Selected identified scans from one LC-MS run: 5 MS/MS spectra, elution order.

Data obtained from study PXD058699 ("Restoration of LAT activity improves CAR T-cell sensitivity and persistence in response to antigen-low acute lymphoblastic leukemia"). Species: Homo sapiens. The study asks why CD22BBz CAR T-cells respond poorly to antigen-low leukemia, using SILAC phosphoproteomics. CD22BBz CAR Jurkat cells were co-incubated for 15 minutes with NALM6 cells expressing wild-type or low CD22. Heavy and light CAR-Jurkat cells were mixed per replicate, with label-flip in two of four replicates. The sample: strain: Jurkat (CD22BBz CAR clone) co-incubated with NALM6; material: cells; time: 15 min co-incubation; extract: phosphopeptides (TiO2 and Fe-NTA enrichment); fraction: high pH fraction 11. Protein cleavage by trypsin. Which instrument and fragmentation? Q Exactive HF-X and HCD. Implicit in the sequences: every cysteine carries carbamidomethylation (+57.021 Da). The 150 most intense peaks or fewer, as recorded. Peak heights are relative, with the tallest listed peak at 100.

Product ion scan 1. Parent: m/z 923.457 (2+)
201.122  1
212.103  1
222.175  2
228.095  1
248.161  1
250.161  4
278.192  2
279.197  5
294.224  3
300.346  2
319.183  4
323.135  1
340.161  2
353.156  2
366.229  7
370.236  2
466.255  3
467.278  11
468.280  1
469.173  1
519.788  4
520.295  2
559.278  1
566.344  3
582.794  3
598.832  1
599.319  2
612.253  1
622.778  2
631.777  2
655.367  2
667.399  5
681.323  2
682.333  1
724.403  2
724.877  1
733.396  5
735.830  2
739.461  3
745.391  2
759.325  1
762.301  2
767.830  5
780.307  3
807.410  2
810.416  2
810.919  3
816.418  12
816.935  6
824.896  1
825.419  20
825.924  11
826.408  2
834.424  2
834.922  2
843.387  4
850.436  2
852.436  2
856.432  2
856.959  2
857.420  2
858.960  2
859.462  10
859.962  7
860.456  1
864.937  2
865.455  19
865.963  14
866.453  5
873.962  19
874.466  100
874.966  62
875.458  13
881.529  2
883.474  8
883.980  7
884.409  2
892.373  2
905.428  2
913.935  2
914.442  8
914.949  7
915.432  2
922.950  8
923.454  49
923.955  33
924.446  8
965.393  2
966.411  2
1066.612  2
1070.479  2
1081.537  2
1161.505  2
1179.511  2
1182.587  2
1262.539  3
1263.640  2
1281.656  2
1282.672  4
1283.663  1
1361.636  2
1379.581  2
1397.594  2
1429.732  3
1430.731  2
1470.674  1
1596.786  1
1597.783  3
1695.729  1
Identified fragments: 222.175 y2, 279.197 y3, 366.229 y4, 467.278 y5, 566.344 y6, 667.399 y7, 881.529 y9, 1066.612 y11, 1282.672 y13, 1429.732 y14, 250.161 b2, 780.307 b6, 965.393 b8, 1179.511 b10, 319.183 b3-H3PO4, 466.255 b4-H3PO4, 762.301 b6-H2O, 1081.537 b10-H3PO4, 1161.505 b10-H2O, 1182.587 b11-H3PO4, 1262.539 b11-H2O, 631.777 b11-H2O++, 1281.656 b12-H3PO4, 1361.636 b12-H2O, 681.323 b12-H2O++, 1597.783 b16-H3PO4, 874.466 p-H3PO4++, 914.442 p-H2O++, 923.454 p++, 201.122 int. TV, 468.280 y5 iso1, 874.966 p-H3PO4++ iso1, 914.949 p-H2O++ iso1, 923.955 p++ iso1, 1430.731 y14 iso1
Proposed peptides: {"R(+6.02)SS(+79.97)FSEGQTLTVTSGAK(+4.03)": "90%", "R(+6.02)S(+79.97)SFSEGQTLTVTSGAK(+4.03)": "10%"}
Calculated mass: 1844.8915 Da
Matched intensity: 55%
Bonds covered: 11 of 16

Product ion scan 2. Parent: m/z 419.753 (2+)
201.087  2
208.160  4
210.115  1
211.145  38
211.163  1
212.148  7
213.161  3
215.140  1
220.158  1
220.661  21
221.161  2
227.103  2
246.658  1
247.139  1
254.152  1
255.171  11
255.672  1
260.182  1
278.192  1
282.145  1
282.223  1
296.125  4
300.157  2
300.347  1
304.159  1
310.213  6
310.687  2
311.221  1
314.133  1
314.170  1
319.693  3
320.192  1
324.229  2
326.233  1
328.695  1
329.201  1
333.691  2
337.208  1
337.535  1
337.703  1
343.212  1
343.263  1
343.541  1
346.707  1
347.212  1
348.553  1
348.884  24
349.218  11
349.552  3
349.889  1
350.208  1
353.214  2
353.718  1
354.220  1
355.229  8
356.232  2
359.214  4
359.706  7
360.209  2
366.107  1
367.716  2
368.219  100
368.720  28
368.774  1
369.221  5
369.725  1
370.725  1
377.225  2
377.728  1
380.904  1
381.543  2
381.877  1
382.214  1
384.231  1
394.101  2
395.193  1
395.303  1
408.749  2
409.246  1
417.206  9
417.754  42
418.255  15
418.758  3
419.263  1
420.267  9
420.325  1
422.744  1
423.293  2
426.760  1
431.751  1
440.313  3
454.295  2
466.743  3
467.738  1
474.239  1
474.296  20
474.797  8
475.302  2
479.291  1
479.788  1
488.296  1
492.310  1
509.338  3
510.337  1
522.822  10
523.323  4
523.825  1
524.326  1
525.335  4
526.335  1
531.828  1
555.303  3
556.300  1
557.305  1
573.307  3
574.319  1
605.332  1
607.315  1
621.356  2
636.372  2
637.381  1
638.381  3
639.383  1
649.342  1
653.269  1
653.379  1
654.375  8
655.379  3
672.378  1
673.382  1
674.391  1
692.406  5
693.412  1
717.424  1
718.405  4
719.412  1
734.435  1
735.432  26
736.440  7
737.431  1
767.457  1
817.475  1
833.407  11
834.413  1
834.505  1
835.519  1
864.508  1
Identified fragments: 208.160 y2, 355.229 y3, 454.295 y4, 525.335 y5, 654.375 y6, 767.457 y7, 384.231 y7++, 314.170 b3, 636.372 y6-H2O, 356.232 y3 iso1, 526.335 y5 iso1, 637.381 y6-H2O iso1, 655.379 y6 iso1
Proposed peptides: {"ALEAVFGK(+4.03)": "90%"}
Calculated mass: 837.4898 Da
Matched intensity: 6%
Bonds covered: 6 of 7

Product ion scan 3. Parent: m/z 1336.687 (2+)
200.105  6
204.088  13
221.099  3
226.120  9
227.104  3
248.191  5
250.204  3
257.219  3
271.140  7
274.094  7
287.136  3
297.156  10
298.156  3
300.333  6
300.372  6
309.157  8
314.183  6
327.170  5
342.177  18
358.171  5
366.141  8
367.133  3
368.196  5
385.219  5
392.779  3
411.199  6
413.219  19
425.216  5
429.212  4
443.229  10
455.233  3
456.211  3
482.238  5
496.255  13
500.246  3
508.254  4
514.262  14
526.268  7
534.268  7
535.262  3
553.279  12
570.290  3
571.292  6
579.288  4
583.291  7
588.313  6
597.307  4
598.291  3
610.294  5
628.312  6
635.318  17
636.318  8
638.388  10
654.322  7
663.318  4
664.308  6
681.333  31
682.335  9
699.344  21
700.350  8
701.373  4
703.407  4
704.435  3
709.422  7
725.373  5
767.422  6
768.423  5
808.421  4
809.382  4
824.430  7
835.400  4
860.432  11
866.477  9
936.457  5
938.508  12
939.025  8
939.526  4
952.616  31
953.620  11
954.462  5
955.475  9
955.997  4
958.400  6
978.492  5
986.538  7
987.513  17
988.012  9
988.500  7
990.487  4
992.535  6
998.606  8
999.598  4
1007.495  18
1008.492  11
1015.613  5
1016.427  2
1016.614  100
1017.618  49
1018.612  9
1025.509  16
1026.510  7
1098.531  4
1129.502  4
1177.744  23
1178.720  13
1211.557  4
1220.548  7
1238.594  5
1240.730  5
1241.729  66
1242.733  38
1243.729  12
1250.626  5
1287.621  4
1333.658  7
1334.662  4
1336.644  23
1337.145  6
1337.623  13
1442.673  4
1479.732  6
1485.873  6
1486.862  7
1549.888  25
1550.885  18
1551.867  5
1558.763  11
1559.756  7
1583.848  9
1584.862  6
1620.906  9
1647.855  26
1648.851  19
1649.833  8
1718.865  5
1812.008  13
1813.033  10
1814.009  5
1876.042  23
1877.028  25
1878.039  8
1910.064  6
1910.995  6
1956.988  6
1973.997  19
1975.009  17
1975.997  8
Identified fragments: 250.204 y2, 638.388 y6, 709.422 y7, 1016.614 y10, 1241.729 y13, 1479.732 y15, 1647.855 y17, 824.430 y17++, 1718.865 y18, 1973.997 y21, 987.513 y21++, 200.105 b3, 271.140 b4, 342.177 b5, 413.219 b6, 514.262 b7, 571.292 b8, 699.344 b9, 954.462 b12, 1025.509 b13, 1250.626 b16, 952.616 y10-CH4SO, 1549.888 y17-H3PO4, 1583.848 y17-CH4SO, 1620.906 y18-H3PO4, 1876.042 y21-H3PO4, 1956.988 y21-NH3, 938.508 y21-H3PO4++, 978.492 y21-H2O++, 496.255 b7-H2O, 553.279 b8-H2O, 681.333 b9-H2O, 835.400 b11-H2O, 936.457 b12-H2O, 1007.495 b13-H2O, 1333.658 b17-H3PO4, 1558.763 b20-H3PO4, 314.183 a5, 385.219 a6, 226.120 int. QP, 287.136 int. TGQ, 297.156 int. APAG, 327.170 int. PGTA, 358.171 int. ATGQ, 583.291 int. PPLAGM(+15.99), 298.156 int. APAG iso1, 682.335 b9-H2O iso1, 700.350 b9 iso1, 953.620 y10-CH4SO iso1, 988.012 y21++ iso1, 1008.492 b13-H2O iso1, 1017.618 y10 iso1, 1026.510 b13 iso1, 1242.733 y13 iso1, 1243.729 y13 iso2, 1334.662 b17-H3PO4 iso1, 1550.885 y17-H3PO4 iso1, 1559.756 b20-H3PO4 iso1, 1584.862 y17-CH4SO iso1, 1648.851 y17 iso1, 1975.009 y21 iso1, 1975.997 y21 iso2
Proposed peptides: {"GAAAAATGQPGTAPAGT(+79.97)PGAPPLAGM(+15.99)AIVK(+4.03)": "90%"}
Calculated mass: 2671.3343 Da
Matched intensity: 61%
Bonds covered: 16 of 29

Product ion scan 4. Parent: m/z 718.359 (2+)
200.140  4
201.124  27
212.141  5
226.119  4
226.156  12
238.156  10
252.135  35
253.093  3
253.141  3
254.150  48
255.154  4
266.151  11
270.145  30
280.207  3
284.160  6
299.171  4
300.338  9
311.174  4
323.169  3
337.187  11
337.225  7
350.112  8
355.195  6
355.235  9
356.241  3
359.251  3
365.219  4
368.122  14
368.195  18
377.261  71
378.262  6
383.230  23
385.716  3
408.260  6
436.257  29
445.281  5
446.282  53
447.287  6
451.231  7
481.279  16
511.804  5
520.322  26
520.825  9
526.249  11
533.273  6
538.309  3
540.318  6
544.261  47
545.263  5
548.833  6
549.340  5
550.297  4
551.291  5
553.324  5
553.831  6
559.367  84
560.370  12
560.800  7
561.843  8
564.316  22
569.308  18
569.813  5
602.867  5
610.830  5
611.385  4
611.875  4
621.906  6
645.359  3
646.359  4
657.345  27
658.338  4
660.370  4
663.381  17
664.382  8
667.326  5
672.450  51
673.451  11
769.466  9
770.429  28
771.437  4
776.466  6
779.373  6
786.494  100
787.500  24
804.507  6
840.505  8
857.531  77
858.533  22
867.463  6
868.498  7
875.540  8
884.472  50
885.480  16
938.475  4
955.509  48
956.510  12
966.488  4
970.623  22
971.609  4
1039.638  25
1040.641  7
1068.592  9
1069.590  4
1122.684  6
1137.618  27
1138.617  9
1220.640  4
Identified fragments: 280.207 y2, 377.261 y3, 544.261 y4, 657.345 y5, 770.429 y6, 385.716 y6++, 884.472 y7, 955.509 y8, 1068.592 y9, 201.124 b2, 368.122 b3, 779.373 b7, 359.251 y3-H2O, 446.282 y4-H3PO4, 526.249 y4-H2O, 559.367 y5-H3PO4, 672.450 y6-H3PO4, 786.494 y7-H3PO4, 857.531 y8-H3PO4, 938.475 y8-NH3, 970.623 y9-H3PO4, 1137.618 y10-H3PO4, 569.308 y10-H3PO4++, 270.145 b3-H3PO4, 350.112 b3-H2O, 383.230 b4-H3PO4, 299.171 int. LAN, 378.262 y3 iso1, 447.287 y4-H3PO4 iso1, 545.263 y4 iso1, 560.370 y5-H3PO4 iso1, 569.813 y10-H3PO4++ iso1, 673.451 y6-H3PO4 iso1, 771.437 y6 iso1, 787.500 y7-H3PO4 iso1, 858.533 y8-H3PO4 iso1, 885.480 y7 iso1, 956.510 y8 iso1, 1069.590 y9 iso1, 1138.617 y10-H3PO4 iso1
Proposed peptides: {"VTS(+79.97)LANLIS(+79.97)PVR(+6.02)": "99%"}
Calculated mass: 1434.6980 Da
Matched intensity: 63%
Bonds covered: 9 of 11

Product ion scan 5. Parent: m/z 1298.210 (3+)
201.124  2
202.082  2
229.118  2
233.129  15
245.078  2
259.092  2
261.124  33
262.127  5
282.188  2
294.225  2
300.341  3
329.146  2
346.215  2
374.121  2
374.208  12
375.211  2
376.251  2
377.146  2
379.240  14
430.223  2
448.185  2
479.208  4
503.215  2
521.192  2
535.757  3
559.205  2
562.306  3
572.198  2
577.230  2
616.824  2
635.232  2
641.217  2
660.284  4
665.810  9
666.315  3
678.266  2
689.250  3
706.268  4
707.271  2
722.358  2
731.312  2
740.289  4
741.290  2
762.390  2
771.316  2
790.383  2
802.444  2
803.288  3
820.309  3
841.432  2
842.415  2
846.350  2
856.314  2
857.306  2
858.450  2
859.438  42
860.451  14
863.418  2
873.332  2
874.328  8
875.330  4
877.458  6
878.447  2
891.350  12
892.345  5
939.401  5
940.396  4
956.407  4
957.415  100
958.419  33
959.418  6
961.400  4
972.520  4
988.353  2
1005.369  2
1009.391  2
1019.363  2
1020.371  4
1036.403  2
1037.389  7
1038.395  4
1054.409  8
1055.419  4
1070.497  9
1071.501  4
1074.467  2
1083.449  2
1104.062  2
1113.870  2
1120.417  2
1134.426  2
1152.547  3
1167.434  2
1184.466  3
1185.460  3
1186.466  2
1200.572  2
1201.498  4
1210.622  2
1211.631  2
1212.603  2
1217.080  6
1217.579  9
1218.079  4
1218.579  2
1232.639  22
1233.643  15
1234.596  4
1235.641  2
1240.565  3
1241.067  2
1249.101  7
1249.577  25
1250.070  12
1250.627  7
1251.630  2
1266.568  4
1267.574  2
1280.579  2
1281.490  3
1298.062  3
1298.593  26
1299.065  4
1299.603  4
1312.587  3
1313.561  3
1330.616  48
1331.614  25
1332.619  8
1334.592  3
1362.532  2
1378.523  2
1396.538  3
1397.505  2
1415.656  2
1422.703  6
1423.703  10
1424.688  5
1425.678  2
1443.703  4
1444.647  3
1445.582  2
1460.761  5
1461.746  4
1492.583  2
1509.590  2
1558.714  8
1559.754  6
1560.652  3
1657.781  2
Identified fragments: 282.188 y2, 379.240 y3, 660.284 y5, 957.415 y8, 479.208 y8++, 1070.497 y9, 535.757 y9++, 1330.616 y11, 665.810 y11++, 1443.703 y12, 722.358 y12++, 1558.714 y13, 1657.781 y14, 448.185 b4, 577.230 b5, 706.268 b6, 820.309 b7, 891.350 b8, 1054.409 b9, 1201.498 b10, 562.306 y5-H3PO4, 771.316 y6-H2O, 762.390 y7-H3PO4, 859.438 y8-H3PO4, 939.401 y8-H2O, 430.223 y8-H3PO4++, 972.520 y9-H3PO4, 1232.639 y11-H3PO4, 1312.587 y11-H2O, 1313.561 y11-NH3, 616.824 y11-H3PO4++, 1460.761 y13-H3PO4, 559.205 b5-H2O, 689.250 b6-NH3, 803.288 b7-NH3, 873.332 b8-H2O, 874.328 b8-NH3, 1036.403 b9-H2O, 1037.389 b9-NH3, 1184.466 b10-NH3, 201.124 int. DL-CO, 202.082 int. SN, 229.118 int. DL, 233.129 int. PY-CO, 245.078 int. DE, 259.092 int. EE, 261.124 int. PY, 329.146 int. NVD, 374.121 int. DEE, 374.208 int. LPY, 377.146 int. NFD, 521.192 int. FDEE, 262.127 int. PY iso1, 375.211 int. LPY iso1, 666.315 y11++ iso1, 707.271 b6 iso1, 875.330 b8-NH3 iso1, 958.419 y8 iso1, 959.418 y8 iso2, 1038.395 b9-NH3 iso1, 1055.419 b9 iso1, 1071.501 y9 iso1, 1185.460 b10-NH3 iso1, 1186.466 b10-NH3 iso2, 1233.643 y11-H3PO4 iso1, 1331.614 y11 iso1, 1332.619 y11 iso2
Proposed peptides: {"ANFDEENAYFEDEEEDSSNVDLPYIPAENS(+79.97)PTR(+6.02)": "99%"}
Calculated mass: 3891.5892 Da
Matched intensity: 64%
Bonds covered: 16 of 32